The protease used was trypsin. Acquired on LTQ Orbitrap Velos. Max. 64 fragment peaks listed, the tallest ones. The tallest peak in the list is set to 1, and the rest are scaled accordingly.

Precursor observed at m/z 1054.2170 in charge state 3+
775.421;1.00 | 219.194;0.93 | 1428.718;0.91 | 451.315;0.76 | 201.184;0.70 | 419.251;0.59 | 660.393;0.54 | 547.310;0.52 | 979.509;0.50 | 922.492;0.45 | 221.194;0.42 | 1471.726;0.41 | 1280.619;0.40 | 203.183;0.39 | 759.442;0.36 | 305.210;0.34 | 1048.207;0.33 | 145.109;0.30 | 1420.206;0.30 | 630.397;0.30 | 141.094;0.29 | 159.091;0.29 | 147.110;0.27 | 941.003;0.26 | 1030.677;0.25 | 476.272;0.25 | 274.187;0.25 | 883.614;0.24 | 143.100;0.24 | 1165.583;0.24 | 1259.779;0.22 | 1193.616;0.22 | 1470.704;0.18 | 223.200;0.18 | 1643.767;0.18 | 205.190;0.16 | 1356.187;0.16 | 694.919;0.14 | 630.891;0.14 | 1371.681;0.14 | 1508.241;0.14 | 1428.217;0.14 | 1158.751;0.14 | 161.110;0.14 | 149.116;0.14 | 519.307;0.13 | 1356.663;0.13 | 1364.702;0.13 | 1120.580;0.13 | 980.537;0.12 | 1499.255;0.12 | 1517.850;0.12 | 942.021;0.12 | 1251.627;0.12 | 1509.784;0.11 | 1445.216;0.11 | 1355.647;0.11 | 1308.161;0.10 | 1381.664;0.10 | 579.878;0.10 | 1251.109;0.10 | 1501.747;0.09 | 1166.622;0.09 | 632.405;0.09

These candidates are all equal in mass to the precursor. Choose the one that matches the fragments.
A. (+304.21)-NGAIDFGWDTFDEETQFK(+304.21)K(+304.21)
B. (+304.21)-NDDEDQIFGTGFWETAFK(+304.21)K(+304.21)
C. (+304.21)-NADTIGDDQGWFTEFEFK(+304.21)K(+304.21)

Candidate A, (+304.21)-NGAIDFGWDTFDEETQFK(+304.21)K(+304.21). For the b and y ions, the match counts are 26 for A, 8 for B and 6 for C.

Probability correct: 99%
Interpreted peaks: 451.315 (y1+), 883.614 (y2+), 1030.677 (y3+), 1158.751 (y4+), 579.878 (y4++), 1259.779 (y5+), 630.397 (y5++), 694.919 (y6++), 1517.850 (y7+), 759.442 (y7++), 941.003 (y10++), 1193.616 (y14++), 1251.109 (y15++), 1371.681 (y18++), 419.251 (b1+), 476.272 (b2+), 547.310 (b3+), 660.393 (b4+), 775.421 (b5+), 922.492 (b6+), 979.509 (b7+), 1165.583 (b8+), 1280.619 (b9+), 1381.664 (b10+), 1643.767 (b12+), 1355.647 (b18++), 519.307 (a3+), 1048.207 (prec-H2O+++), 159.091 (immonium W), 305.210 (tag ion)